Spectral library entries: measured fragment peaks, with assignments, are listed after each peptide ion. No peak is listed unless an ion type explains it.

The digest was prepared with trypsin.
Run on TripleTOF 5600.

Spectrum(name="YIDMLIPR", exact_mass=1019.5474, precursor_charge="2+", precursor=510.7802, mz_values=[744.406, 136.076, 249.161, 498.346, 857.495, 255.148, 247.074, 385.259, 629.377], intensity_values=[100, 40, 33, 33, 22, 20, 13, 13, 13], label=["y(6)+", "Y immonium", "a(2)+", "y(4)+", "y(7)+", "y(2)-NH3+", "int(DM)", "y(3)+", "y(5)+"])
Probability correct: 99%

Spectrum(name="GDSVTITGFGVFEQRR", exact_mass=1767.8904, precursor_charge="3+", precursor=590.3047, mz_values=[1410.760, 598.817, 1309.703, 1596.867, 1509.827, 584.299, 341.144, 1095.570, 242.081, 260.085, 874.448, 1392.737, 718.366, 359.163, 1179.591, 1078.563, 460.206, 173.053, 798.919, 442.186, 459.284, 120.078, 735.382, 555.284, 656.316], intensity_values=[100, 27, 24, 12, 11, 11, 10, 10, 7, 6, 6, 5, 4, 4, 4, 4, 4, 4, 3, 3, 3, 3, 3, 3, 2], label=["y(12)+", "y(10)++", "y(11)+", "y(14)+", "y(13)+", "parent-H2O+++", "b(4)-H2O+", "y(9)+", "b(3)-H2O+", "b(3)+", "y(7)-NH3+", "y(12)-H2O+", "y(5)-NH3+", "b(4)+", "y(10)-NH3+", "y(9)-NH3+", "b(5)+", "b(2)+", "y(14)++", "b(5)-H2O+", "y(3)+", "F immonium", "y(5)+", "b(6)-H2O+", "b(7)-H2O+"])
Probability correct: 99%

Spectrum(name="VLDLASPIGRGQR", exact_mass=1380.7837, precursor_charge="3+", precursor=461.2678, mz_values=[585.324, 1054.614, 1282.724, 766.440, 185.166, 229.118, 213.160, 471.263, 870.498, 556.305, 669.387, 175.117, 328.189, 853.453, 1151.629, 300.157, 783.457, 923.510], intensity_values=[100, 34, 24, 24, 21, 16, 15, 14, 12, 11, 9, 8, 8, 8, 6, 5, 5, 5], label=["y(11)++", "y(10)+", "y(12)+", "y(7)-NH3+", "a(2)+", "int(LD)", "b(2)+", "y(9)++", "y(8)+", "y(5)-NH3+", "y(6)-NH3+", "y(1)+", "b(3)+", "y(8)-NH3+", "y(11)-H2O+", "int(DLA)", "y(7)+", "y(9)-H2O+"])
Probability correct: 99%

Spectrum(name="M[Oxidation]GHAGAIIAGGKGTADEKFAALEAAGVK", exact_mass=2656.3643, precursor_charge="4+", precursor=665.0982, mz_values=[654.307, 758.427, 1424.688, 976.550, 477.219, 829.492, 303.202, 541.223, 574.322, 1553.731, 687.401, 342.125, 445.277, 617.356, 838.424, 374.242, 767.397], intensity_values=[100, 67, 66, 58, 45, 42, 41, 41, 41, 39, 30, 29, 29, 29, 26, 25, 25], label=["b(7)+", "y(8)+", "b(16)+", "y(10)+", "b(6)-CH4SO+", "y(9)+", "y(3)+", "b(6)+", "y(6)+", "b(17)+", "y(7)+", "b(3)+", "y(5)+", "y(12)++", "b(9)+", "y(4)+", "b(8)+"])
Probability correct: 98%